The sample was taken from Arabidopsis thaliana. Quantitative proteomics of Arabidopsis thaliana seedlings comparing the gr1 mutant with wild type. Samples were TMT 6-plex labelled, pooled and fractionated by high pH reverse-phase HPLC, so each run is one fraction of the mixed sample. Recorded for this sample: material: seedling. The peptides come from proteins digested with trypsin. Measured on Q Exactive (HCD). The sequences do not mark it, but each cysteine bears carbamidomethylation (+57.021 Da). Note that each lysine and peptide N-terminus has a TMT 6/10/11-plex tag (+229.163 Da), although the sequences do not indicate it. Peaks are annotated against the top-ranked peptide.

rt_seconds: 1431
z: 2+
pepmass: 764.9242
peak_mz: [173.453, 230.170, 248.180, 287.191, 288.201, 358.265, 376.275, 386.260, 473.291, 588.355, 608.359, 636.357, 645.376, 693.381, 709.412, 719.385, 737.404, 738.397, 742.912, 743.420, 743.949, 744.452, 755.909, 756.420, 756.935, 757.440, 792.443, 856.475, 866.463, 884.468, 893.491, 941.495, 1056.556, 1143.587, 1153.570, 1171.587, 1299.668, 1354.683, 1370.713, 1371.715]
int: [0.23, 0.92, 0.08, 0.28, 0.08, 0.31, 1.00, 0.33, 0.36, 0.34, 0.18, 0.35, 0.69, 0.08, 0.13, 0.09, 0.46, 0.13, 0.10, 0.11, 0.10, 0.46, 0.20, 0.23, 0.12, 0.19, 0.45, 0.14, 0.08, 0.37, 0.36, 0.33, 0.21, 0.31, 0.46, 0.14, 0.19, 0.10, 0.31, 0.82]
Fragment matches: y1 376.275, y3 588.355, y4 645.376, y5 792.443, y6 893.491, y7 1056.556, y8 1143.587, b1 287.191, b2 386.260, b3 473.291, b4 636.357, b5 737.404, b6 884.468, b7 941.495, b9 1153.570, b5-H2O 719.385, b6-H2O 866.463, a2 358.265, a4 608.359, a5 709.412, a6 856.475, tag ion 230.170
Peptide: GVSYTFGPDK
Estimated confidence: 0.99
Mods: only the fixed ones | Neutral mass: 1527.834 Da | Stretches of unproven order: P8-D9